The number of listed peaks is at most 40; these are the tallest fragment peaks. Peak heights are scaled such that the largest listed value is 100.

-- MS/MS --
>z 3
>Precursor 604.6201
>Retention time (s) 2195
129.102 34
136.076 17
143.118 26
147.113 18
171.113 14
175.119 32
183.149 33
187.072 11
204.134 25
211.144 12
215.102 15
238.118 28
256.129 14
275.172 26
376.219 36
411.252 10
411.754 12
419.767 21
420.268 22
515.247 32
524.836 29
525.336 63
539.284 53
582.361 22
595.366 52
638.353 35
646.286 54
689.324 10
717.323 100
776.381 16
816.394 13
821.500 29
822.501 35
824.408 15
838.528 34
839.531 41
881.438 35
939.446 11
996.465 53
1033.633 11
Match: KEADAMAVDGGQ(+0.98)VYTAGK [0.95]
PTMs: deamidation on Q12
Formula: C76H122N20O29S
Theoretical neutral mass: 1810.8407 Da
Share of listed intensity explained: 53%
Backbone bonds with an ion: 12 of 17
Observed mass: 1810.838 Da
Stretches of unproven order: K1-A5, G11-Q12
Annotated peaks: 717.32 [b7], 646.29 [b6], 539.28 [y5], 996.47 [y10], 376.22 [y4], 638.35 [y6], 881.44 [y9], 129.10 [y1-H2O], 515.25 [b5], 275.17 [y3], 143.12 [int AV-CO], 204.13 [y2], 147.11 [y1], 136.08 [imm(Y)], 824.41 [y8], 215.10 [int VD], 171.11 [int AV], 816.39 [b8], 187.07 [int AD]

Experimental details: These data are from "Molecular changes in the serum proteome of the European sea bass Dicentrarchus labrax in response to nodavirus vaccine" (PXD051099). The sample is from Dicentrarchus labrax. Experimental condition: material: blood serum. Peptides were generated by digestion with trypsin. The data come from Orbitrap Exploris 480.